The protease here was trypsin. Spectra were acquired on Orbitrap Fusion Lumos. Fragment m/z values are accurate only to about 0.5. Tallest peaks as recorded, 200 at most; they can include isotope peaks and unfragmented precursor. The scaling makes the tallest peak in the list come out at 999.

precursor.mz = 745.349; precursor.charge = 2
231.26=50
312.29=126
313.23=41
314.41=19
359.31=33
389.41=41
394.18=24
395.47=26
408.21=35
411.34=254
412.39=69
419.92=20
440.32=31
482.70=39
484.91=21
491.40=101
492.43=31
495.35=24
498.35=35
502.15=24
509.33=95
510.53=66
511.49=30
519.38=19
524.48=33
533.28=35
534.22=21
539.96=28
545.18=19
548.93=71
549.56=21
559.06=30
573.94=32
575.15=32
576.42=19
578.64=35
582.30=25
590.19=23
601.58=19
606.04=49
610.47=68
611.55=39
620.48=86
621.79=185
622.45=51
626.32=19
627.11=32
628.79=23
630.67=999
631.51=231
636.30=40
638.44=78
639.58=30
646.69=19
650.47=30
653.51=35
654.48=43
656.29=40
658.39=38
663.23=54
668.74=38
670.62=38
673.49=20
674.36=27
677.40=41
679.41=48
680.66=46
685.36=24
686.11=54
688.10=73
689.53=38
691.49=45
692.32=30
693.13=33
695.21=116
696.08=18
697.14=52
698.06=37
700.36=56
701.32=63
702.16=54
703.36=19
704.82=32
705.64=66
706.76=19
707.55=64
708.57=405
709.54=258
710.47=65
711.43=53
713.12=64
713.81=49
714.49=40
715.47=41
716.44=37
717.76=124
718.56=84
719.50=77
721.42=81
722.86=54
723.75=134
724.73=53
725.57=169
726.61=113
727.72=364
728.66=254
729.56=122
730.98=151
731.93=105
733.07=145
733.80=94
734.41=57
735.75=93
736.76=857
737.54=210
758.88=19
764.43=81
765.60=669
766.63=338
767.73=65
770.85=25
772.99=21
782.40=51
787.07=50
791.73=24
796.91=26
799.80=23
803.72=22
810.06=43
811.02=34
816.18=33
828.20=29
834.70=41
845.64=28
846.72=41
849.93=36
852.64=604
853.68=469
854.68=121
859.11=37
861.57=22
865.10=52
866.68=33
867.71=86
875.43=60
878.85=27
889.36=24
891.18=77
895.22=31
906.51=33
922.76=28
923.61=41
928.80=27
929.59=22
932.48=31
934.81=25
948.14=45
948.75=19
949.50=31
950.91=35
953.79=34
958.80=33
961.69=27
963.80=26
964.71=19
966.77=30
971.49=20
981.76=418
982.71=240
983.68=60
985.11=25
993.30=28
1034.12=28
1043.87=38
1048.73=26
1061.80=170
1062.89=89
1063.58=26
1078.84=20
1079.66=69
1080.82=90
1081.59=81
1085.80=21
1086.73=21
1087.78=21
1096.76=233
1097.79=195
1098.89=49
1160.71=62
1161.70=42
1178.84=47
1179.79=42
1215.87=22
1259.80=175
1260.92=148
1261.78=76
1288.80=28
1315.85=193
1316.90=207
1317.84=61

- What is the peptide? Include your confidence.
  #1 TEYDESGPSIVHR 0.99

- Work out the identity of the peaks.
  231.26 b_2, 312.29 y_2, 411.34 y_3, 412.39 y_3 M+1, 491.40 b_4-H2O, 492.43 b_4-H2O M+1, 509.33 b_4, 524.48 y_4, 611.55 y_5, 620.48 b_5-H2O, 630.67 y_11²⁺, 638.44 b_5, 639.58 b_5 M+1, 695.21 y_12²⁺, 708.57 y_6, 725.57 b_6, 736.76 precursor-H2O²⁺, 764.43 b_7-H2O, 765.60 y_7, 766.63 y_7 M+1, 782.40 b_7, 852.64 y_8, 981.76 y_9, 982.71 y_9 M+1, 1096.76 y_10, 1097.79 y_10 M+1, 1160.71 b_11-H2O, 1161.70 b_11-H2O M+1, 1259.80 y_11, 1260.92 y_11 M+1, 1315.85 b_12

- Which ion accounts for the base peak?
  Identity of m/z 630.67: y_11²⁺ - the last 11 residues (YDESGPSIVHR), charge 2+.

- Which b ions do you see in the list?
  b2, b4, b5, b6, b7 and b12.

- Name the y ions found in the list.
  y2, y3, y4, y5, y6, y7, y8, y9, y10, y11 and y12.

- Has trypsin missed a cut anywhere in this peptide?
  No, none.